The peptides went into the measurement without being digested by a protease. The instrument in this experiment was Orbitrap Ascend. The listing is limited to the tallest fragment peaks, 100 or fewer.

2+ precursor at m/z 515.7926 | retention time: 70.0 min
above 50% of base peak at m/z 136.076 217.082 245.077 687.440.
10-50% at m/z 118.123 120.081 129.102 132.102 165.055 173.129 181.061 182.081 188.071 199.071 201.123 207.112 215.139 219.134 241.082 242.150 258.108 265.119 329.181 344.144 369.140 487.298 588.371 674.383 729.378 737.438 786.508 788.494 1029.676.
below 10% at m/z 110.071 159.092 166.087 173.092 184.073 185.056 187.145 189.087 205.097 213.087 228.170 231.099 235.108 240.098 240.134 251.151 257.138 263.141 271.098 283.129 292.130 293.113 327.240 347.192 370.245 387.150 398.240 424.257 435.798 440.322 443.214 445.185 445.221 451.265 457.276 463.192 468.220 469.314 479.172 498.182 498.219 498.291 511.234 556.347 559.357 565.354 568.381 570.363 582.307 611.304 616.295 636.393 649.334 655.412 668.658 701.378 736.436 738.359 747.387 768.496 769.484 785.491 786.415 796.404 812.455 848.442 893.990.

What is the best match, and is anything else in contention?
DEVVKIQSL [firm]

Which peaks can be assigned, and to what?
132.102 (y1) | 219.134 (y2) | 347.192 (y3) | 588.371 (y5) | 687.440 (y6) | 786.508 (y7) | 245.077 (b2) | 344.144 (b3) | 443.214 (b4) | 812.455 (b7) | 201.123 (y2-H2O) | 329.181 (y3-H2O) | 570.363 (y5-H2O) | 768.496 (y7-H2O) | 769.484 (y7-NH3) | 217.082 (a2) | 327.240 (int VVK) | 370.245 (int KIQ) | 440.322 (int VVKI) | 457.276 (int KIQS) | 469.314 (int VKIQ)

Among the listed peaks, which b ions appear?
b2, b3, b4 and b7.